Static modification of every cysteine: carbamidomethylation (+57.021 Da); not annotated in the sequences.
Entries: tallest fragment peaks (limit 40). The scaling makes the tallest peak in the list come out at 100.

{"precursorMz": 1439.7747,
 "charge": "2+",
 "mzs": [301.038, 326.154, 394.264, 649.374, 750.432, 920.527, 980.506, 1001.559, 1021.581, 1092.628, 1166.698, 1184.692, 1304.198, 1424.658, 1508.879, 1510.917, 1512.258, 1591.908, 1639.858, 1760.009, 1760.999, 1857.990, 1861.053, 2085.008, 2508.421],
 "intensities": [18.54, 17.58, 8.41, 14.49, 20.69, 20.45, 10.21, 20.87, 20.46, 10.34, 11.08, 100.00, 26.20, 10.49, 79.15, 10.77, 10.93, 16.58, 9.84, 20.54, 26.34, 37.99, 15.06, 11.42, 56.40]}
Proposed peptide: AVTPPMPLLTPAT[Phospho]PGGLPPAAAVAAAAATAK[Label:2H(4)] (confidence 0.90)
Modified residues: phosphorylation on T13 and a SILAC label on K31 | Molecular formula: C127H209[2H]4N32O39PS | Theoretical neutral mass: 2877.5377 Da | Mass error: -1.0 ppm | Explained intensity: 70% | Protein: Poly(U)-binding-splicing factor PUF60 (PUF60, Q9UHX1) | Residues: 302-332 | Residues the ladder does not order: A1-T3, P4-L9, P11-T13, P14-L17, P18-A27, A28-K31
Fragment assignments: 326.154 (internal PPM), 394.264 (y4+), 649.374 (internal PPMPLL), 920.527 (b9+), 1021.581 (b10+), 1092.628 (y25-H3PO4++), 1166.698 (y14-H2O+), 1184.692 (y14+), 1304.198 (y28++), 1508.879 (y18+), 1591.908 (y19-H3PO4+), 1760.009 (y21-H3PO4+), 1760.999 (y21-H3PO4+ iso1), 1857.990 (y21+), 1861.053 (y22-H3PO4+)

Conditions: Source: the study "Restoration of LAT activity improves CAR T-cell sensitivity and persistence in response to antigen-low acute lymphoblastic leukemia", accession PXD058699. Sample source (organism): Homo sapiens. The protein sample was treated with trypsin for digestion. The experiment used Q Exactive HF-X as its mass spectrometer. The software merged each recognised isotope cluster into one peak at charge 1.